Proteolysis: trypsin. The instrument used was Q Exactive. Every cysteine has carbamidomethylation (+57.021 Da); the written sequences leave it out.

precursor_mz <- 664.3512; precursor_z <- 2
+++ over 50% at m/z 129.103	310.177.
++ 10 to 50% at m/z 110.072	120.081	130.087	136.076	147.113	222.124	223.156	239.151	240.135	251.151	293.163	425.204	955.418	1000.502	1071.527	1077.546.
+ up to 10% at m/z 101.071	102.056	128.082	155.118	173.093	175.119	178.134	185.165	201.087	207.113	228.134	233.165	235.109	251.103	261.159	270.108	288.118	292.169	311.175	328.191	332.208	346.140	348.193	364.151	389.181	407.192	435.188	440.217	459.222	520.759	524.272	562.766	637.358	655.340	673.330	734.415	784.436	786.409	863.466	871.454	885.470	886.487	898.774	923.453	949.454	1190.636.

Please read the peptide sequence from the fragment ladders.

For precursor m/z 664.3512 and charge 2+: neutral mass 1326.688 Da.

The y series is read from the C-terminus and starts from water plus a proton (19.018):
y1 147.113: +128.095 = K
y2 310.177: +163.064 = Y
y3 425.204: +115.027 = D
y4 524.272: +99.068 = V
y5 637.358: +113.086 = L/I
y7 871.454: +234.096 = tentatively A + Y, or F + S, or H + P, order unknown
y8 1000.502: +129.048 = E
y9 1071.527: +71.025 = A
Delta mass, final y ion to intact peptide (MH+): 256.17 = tentatively K + Q, order unknown

These steps get as far as <gap 256.17>AE<gap 234.096>LVDYK, leaving the gaps open. Read L as L or I.

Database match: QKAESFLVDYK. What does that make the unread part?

The gap of 256.17 is QK, calculated 256.154.
The gap of 234.096 is SF, calculated 234.100.
The peptide's calculated mass is 1326.682 Da.

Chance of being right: 99%
Ion assignments: 147.113 [y1], 310.177 [y2], 425.204 [y3], 524.272 [y4], 637.358 [y5], 871.454 [y7], 1000.502 [y8], 1071.527 [y9], 129.103 [y1-18], 130.087 [y1-17], 407.192 [y3-18], 239.151 [b2-18], 240.135 [b2-17], 311.175 [b3-17], 440.217 [b4-17], 673.330 [b6-18], 786.409 [b7-18], 101.071 [a1], 655.340 [prec-18^2], 173.093 [internal AE-28], 201.087 [internal AE], 207.113 [internal SF-28], 233.165 [internal FL-28], 235.109 [internal SF], 261.159 [internal FL], 270.108 [internal AES-18], 288.118 [internal AES], 346.140 [internal ESF-18], 348.193 [internal SFL], 364.151 [internal ESF], 435.188 [internal AESF], 102.056 [immonium E], 120.081 [immonium F], 136.076 [immonium Y]